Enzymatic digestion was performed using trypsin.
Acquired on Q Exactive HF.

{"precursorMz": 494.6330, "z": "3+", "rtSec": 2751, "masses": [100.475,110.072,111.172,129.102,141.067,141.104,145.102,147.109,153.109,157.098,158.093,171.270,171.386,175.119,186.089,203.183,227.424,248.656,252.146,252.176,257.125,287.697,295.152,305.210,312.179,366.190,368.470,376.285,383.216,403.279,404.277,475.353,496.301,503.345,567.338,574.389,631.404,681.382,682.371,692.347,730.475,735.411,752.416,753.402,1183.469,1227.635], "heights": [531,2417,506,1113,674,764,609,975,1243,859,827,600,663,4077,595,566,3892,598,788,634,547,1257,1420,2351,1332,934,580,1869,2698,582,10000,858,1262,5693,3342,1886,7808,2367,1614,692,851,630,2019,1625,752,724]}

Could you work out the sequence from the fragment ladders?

The precursor ion at m/z 494.6330 carries charge 3+, so its neutral mass is 1480.877 Da.

The y ladder begins at 19.018 (water plus a proton) and is read from the C-terminus:
y1 175.119: +156.101 = R
y2 312.179: +137.060 = H
y3 383.216: +71.037 = A
y4 496.301: +113.085 = L/I
y5 567.338: +71.037 = A
y6 681.382: +114.044 = N
y7 752.416: +71.034 = A
Remaining mass between the last y ion and MH+: 729.47 = a gap of unknown composition

The b series is read from the N-terminus and starts from a proton (1.007):
b1 404.277: +403.270 = V with the terminal +304.21
b2 503.345: +99.068 = V
b3 574.389: +71.044 = A
b4 631.404: +57.015 = G
b5 730.475: +99.071 = V

For the matched peptide, (itraq8)-VVAGVANALAHR, the calculated mass is 1480.878 Da. The mass differences alone cannot distinguish L from I.

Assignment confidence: 99%
Fragment matches: 404.277 (b1), 631.404 (b4), 503.345 (b2), 175.119 (y1), 567.338 (y5), 383.216 (y3), 110.072 (imm H), 681.382 (y6), 752.416 (y7), 574.389 (b3), 376.285 (a1), 295.152 (y2-NH3), 312.179 (y2), 496.301 (y4), 129.102 (GV-CO internal), 366.190 (y3-NH3), 157.098 (GV internal), 475.353 (a2), 730.475 (b5), 158.093 (y1-NH3), 248.656 (y4^2), 186.089 (AN internal), 257.125 (ANA internal)